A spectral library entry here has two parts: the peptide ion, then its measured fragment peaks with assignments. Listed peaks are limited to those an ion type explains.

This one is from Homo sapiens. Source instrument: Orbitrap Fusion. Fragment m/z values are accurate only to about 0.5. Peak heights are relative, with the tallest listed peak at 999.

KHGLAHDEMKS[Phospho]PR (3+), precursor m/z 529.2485
- 175.07 [119] y1
- 272.10 [999] y2
- 341.12 [183] y3-98
- 454.07 [447] y12-98^3
- 469.18 [117] y4-98
- 472.18 [150] y7^2
- 486.80 [106] y12^3
- 496.66 [167] parent-98^3
- 526.98 [179] y9-98^2
- 600.27 [187] y5-98
- 611.97 [331] y11-98^2
- 680.44 [235] y12-98^2 or y5-18
- 681.19 [104] y5-17
- 729.27 [97] y12^2 or y6-98
Confidence in the match: secure, 99%